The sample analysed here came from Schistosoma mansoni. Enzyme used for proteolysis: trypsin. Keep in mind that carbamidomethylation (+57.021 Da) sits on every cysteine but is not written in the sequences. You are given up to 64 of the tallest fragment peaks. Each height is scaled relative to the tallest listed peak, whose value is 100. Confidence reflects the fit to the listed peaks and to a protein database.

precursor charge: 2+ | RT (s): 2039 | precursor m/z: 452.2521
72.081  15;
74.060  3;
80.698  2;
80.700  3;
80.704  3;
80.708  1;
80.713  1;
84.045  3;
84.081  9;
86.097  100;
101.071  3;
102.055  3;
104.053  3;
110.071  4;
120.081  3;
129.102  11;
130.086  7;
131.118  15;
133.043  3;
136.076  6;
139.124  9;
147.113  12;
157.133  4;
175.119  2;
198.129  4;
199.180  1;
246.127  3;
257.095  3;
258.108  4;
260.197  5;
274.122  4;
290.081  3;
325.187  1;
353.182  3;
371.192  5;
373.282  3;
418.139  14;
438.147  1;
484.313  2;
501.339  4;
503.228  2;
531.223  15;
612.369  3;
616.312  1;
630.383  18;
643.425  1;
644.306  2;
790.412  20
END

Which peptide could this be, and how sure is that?
1. LCEQLIK (0.99)

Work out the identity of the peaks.
y1 +K = 147.113 | y2 +I = 260.197 | y3 +L = 373.282 | y4 +Q = 501.339 | y5 +E = 630.383 | y6 +C = 790.412 | b2 +LC = 274.122 | b4 +EQ = 531.223 | b5 +L = 644.306 | y1-H2O = 129.102 | y1-NH3 = 130.086 | y4-NH3 = 484.313 | y5-H2O = 612.369 | a2 = 246.127 | a4 = 503.228 | a5 = 616.312 | int EQ = 258.108 | int CE = 290.081 | int EQL-H2O = 353.182 | int EQL = 371.192 | int CEQ = 418.139 | imm E-H2O = 84.045 | imm K-NH3 = 84.081 | imm L/I = 86.097 | imm Q = 101.071 | imm E = 102.055 | imm C(cam) = 133.043

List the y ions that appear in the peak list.
y1, y2, y3, y4, y5 and y6.

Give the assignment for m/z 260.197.
m/z 260.197 is labelled y2, which refers to the last 2 residues (IK), charge 1+.

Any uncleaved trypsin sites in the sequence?
No site was missed.